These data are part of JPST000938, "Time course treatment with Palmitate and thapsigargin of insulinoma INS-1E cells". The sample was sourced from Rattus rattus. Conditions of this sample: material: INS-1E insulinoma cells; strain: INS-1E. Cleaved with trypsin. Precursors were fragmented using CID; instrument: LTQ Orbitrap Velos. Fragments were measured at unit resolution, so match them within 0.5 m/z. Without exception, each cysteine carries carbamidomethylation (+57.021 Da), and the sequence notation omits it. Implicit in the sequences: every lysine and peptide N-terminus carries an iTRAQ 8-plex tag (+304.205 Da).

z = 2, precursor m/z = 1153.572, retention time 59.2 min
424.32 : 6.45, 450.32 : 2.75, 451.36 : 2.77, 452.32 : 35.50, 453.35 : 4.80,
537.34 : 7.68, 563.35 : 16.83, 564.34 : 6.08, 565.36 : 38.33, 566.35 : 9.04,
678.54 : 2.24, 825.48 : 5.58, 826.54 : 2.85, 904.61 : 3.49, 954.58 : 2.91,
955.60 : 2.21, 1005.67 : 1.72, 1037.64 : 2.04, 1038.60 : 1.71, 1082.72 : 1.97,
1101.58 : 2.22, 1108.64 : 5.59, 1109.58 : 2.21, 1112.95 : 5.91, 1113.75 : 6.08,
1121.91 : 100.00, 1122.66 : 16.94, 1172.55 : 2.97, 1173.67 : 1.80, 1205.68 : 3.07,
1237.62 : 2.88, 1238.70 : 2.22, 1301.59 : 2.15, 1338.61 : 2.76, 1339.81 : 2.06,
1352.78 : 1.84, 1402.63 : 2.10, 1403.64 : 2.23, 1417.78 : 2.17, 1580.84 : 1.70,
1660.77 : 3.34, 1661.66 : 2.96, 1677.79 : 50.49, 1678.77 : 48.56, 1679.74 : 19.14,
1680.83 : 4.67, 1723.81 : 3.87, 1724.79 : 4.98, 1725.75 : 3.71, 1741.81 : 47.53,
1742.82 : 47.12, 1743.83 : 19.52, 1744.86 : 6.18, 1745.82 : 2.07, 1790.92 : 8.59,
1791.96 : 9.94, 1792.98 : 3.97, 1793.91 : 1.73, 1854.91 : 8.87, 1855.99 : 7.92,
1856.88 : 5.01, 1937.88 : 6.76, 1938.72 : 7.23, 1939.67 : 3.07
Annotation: 424.32 [a1+], 450.32 [y3+], 452.32 [b1+], 453.35 [b1+ isotope], 537.34 [a2+], 563.35 [y4+], 564.34 [y4+ isotope], 565.36 [b2+], 566.35 [b2+ isotope], 678.54 [y5+], 825.48 [y6+], 826.54 [y6+ isotope], 904.61 [b5+], 954.58 [y7+], 955.60 [y7+ isotope], 1005.67 [b6+], 1101.58 [y8+], 1172.55 [y9+], 1173.67 [y9+ isotope], 1205.68 [b8+], 1301.59 [y10+], 1352.78 [b9+], 1402.63 [y11+], 1403.64 [y11+ isotope], 1723.81 [y14-H2O+], 1724.79 [y14-NH3+], 1741.81 [y14+], 1742.82 [y14+ isotope], 1854.91 [y15+], 1855.99 [y15+ isotope], 1856.88 [b13+]
Sequence: FIPNQTEAM(+15.99)EFDIFQR
Conf.: confident
PTMs: oxidation on M9; Chemical formula: C97[13C]7H156N25[15N]O31S; Calculated mass: 2305.1356 Da; Share of listed intensity explained: 45%; Cleavages seen: 11 of 15; Stretches of unproven order: P3-Q5, F14-R16